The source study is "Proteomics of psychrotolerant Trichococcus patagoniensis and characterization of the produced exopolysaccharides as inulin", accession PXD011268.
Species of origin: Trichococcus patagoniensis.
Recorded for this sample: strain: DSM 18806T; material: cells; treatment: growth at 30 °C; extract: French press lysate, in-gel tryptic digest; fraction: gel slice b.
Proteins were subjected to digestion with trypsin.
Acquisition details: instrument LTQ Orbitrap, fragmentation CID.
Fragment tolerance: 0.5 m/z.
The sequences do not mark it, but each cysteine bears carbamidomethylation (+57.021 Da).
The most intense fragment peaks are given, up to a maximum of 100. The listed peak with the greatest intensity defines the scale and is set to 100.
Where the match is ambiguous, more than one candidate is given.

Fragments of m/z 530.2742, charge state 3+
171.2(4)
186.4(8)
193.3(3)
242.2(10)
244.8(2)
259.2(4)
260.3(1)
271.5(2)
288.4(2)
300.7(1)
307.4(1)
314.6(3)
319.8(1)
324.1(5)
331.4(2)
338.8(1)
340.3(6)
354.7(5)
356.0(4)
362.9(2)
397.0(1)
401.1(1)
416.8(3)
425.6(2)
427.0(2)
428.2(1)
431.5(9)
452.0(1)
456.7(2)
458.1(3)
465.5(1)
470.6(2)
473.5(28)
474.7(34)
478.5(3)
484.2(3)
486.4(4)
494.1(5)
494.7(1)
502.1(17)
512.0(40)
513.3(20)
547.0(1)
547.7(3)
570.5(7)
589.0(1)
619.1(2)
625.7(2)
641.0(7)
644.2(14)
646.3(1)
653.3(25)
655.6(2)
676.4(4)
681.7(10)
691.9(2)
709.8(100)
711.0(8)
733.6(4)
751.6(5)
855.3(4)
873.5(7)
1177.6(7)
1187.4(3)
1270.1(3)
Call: AVIEEVEAEMAGKGR
How sure: 99%
Competing matches: none
Mods: none | Calculated mass: 1587.7927 Da | Mass error: +5.1 ppm | Matched intensity: 43% | Cleavages seen: 3 of 14 | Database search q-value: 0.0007 | Source protein: Phosphoglucosamine mutase (glmM, A0A2T5INY0) | Residues: 395-409 | Species: Trichococcus patagoniensis | Measured neutral mass: 1587.801 Da
Labelled peaks: 171.2 b2 | 473.5 y13^3 | 474.7 y9^2 | 644.2 y12-H2O^2 | 653.3 y12^2 | 709.8 y13^2